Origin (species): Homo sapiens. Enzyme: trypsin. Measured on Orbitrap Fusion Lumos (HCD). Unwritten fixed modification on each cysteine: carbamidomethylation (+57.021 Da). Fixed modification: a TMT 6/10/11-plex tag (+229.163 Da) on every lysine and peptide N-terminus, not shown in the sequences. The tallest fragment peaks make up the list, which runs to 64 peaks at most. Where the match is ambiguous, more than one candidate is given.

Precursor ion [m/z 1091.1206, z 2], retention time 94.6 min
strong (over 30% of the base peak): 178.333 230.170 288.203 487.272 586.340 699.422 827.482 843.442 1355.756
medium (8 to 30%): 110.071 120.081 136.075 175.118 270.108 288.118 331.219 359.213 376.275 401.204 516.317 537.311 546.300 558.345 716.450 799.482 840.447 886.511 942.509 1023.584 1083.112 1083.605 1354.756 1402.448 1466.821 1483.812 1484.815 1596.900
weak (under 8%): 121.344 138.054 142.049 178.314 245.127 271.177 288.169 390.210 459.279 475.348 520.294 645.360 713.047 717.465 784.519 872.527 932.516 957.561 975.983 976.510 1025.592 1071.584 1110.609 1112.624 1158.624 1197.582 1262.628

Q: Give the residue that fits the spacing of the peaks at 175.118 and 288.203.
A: Spacing 113.085 -> leucine or isoleucine (L/I), residue mass 113.084.

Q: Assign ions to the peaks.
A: 175.118 y(1) +R, 288.203 y(2) +I, 516.317 y(4) +LD, 645.360 y(5) +E, 1158.624 y(10), 1354.756 y(12) +PV, 359.213 b(1) +E, 487.272 b(2) +Q, 586.340 b(3) +V, 699.422 b(4) +L, 827.482 b(5) +Q, 271.177 y(2)-NH3, 331.219 a(1), 459.279 a(2), 558.345 a(3), 799.482 a(5), 270.108 int SAE-H2O, 288.118 int SAE, 401.204 int SAEL, 230.170 intact tag

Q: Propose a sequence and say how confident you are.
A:
1. EQVLQPVSAELLELDIR (confidence 0.99)

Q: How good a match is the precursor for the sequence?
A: Expected m/z 1091.1200; deviation +0.5 ppm.

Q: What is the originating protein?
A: Guanine nucleotide-binding protein-like 1 (GNL1, P36915), residues 102 to 118.